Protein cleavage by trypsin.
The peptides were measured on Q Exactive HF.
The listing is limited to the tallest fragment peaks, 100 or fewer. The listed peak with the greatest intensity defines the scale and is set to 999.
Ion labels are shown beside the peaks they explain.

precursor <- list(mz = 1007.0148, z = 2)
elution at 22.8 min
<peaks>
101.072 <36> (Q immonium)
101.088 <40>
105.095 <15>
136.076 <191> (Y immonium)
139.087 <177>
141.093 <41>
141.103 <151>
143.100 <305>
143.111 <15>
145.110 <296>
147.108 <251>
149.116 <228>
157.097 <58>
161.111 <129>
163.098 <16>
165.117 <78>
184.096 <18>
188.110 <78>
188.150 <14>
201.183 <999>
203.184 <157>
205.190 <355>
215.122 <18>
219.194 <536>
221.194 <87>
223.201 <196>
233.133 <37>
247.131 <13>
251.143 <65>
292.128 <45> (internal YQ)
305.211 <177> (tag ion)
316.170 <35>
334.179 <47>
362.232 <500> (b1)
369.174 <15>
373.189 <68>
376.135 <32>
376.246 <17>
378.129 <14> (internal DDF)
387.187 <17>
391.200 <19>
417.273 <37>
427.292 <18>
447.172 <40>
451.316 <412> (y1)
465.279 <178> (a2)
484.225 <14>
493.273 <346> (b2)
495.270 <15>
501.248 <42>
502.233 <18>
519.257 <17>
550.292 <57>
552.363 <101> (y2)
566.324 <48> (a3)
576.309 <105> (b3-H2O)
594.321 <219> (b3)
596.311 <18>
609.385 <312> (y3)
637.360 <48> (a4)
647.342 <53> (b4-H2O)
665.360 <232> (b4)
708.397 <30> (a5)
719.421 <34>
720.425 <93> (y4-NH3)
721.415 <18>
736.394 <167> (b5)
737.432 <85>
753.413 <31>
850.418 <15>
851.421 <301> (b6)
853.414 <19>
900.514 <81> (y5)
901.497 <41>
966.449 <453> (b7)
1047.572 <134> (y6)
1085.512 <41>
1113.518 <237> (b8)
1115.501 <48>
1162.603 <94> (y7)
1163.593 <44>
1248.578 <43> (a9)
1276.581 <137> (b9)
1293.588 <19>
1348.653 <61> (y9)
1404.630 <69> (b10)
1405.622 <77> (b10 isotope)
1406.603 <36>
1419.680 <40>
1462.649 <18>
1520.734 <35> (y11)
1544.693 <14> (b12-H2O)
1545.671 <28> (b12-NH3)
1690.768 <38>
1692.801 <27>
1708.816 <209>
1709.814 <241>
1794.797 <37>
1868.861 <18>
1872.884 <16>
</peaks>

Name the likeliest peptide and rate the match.
[+304.2054]-GMTAADDFYQGTK[+304.2054] (confidence 99%)

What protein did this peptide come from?
Dihydropyrimidinase-related protein 2 (A0A3Q1GS24), residues 158 to 170; the same sequence is also encoded elsewhere (other genes: 1).

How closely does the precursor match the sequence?
The calculated value is m/z 1007.0140, and the resulting error is +0.8 ppm.

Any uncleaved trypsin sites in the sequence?
Zero missed sites.

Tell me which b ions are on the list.
b1, b2, b3, b4, b5, b6, b7, b8, b9 and b10.